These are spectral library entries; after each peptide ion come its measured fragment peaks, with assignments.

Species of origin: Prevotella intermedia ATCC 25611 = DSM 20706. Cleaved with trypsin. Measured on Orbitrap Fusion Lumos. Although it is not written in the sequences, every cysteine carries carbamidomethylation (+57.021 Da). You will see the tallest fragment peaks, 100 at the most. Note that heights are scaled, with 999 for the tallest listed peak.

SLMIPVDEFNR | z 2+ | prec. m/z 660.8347
104.05 13
104.05 141 imm(M)
110.07 17
120.08 48 imm(F)
129.10 16
136.08 21
147.11 12
169.13 32 int PV-CO
171.11 13
173.13 170 a2
175.12 35 y1
178.24 27
197.13 28 int PV
201.12 437 b2
211.14 10 int IP
217.14 90 int LM-CO
245.13 16 int LM
287.14 167
289.14 12
312.16 18 int PVD
314.15 20 b3-H2O
332.16 321 b3
334.16 15
417.25 17 a4
419.21 12 y3-NH3
429.21 17
436.23 29 y3
438.71 122 y7 2+
445.25 12 b4
495.26 15 y8 2+
565.27 114 y4
587.09 10
588.27 10
588.97 11
680.30 69 y5
730.81 13
779.37 48 y6
794.84 14
824.46 11
845.38 10
859.40 36 y7-NH3
876.42 999 y7
989.50 76 y8
1120.54 53 y9
1121.55 63 y9 iso1
ID confidence: 99%

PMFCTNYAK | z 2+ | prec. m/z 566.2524
84.08 104 imm(K-NH3)
86.10 24
95.06 387
102.05 48
104.05 133 imm(M)
110.07 49
120.08 225 imm(F)
122.07 407
129.10 302 y1-H2O
130.09 231 y1-NH3
136.08 200 imm(Y)
147.11 442 y1
150.07 28
153.10 699
165.10 26
176.08 44
193.11 57
201.11 999 a2
213.09 69
216.10 40 int TN
217.14 40
218.15 137 y2
219.15 33
229.10 487 b2
245.08 25
248.07 105
249.12 76
251.12 63 int MF-CO
260.14 32
265.09 429
277.12 23
278.15 297
279.12 25 int MF
308.11 79 int FC
314.14 24
318.15 25
336.17 171
342.13 236
349.15 25 int NYA
360.16 24
364.16 428
376.13 63 int CTN
376.17 76 b3
379.16 61 int TNY
381.21 134 y3
389.19 136
407.20 90
409.15 27 int FCT
439.15 23 int MFC
450.20 25 int TNYA
473.17 79
478.23 33 y4-NH3
483.24 252
489.20 49
495.26 113 y4
502.28 67
505.19 27
511.23 317
522.22 42
523.20 42 int FCTN
536.20 63 b4
539.19 79 int CTNY
556.75 28
560.27 36
596.31 244 y5
601.27 39
610.23 35
619.28 537
637.25 24 b5
641.24 34
658.27 54
686.26 95
723.31 153
734.27 32 b6-NH3
739.31 39 y6-NH3
751.29 94 b6
756.34 408 y6
766.35 177
812.40 24
817.30 32
824.36 42
834.46 28
852.35 143
853.36 163
855.41 72
865.41 118
885.39 24 y7-H2O
886.37 62 y7-NH3
888.44 23
903.40 999 y7
914.36 54 b7
980.44 101
981.44 111
983.40 23
1001.41 28
1005.57 24
1017.42 23 y8-NH3
1018.42 89
1019.42 91
1034.44 501 y8
ID confidence: 99%

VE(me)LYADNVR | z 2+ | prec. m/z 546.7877
84.04 11
84.08 10
86.10 84 imm(L/I)
104.05 45
116.07 130
120.08 52
129.10 52
130.09 11
136.08 155 imm(Y)
147.11 32
169.10 10
170.12 26
175.12 73 y1
178.25 19
183.11 133
197.13 16
207.11 136 int YA-CO
211.15 40
215.12 23
215.13 34
215.14 769 a2
217.14 34
229.16 58 int E(me)L-CO
235.11 178 int YA
239.14 38 int E(me)L-H2O
243.11 23
243.12 33
243.14 749 b2
245.13 11
249.16 82 int LY-CO
257.15 18 int E(me)L
267.15 11
274.19 14 y2
277.16 50 int LY
284.13 14
295.11 11
300.16 18
301.12 15 int ADN
303.21 15
304.21 20
308.65 25
321.13 30
333.18 32
352.19 15
356.22 64 b3
366.15 83
369.19 15 y6 2+
371.21 16 y3-NH3
371.23 11
372.24 20
388.23 173 y3
433.25 12
448.21 88
470.19 20
486.23 15 y4-NH3
488.21 12
488.25 37 y8-H2O 2+
503.26 110 y4
519.25 22
557.27 12 y5-NH3
571.33 19
574.30 385 y5
598.29 30
616.30 351
703.37 40
711.38 11
720.34 16 y6-NH3
729.38 66
737.36 733 y6
754.44 12
816.45 11
832.44 10 y7-H2O
833.42 18 y7-NH3
850.45 999 y7
860.43 65
961.48 13
993.51 83 y8
ID confidence: 90%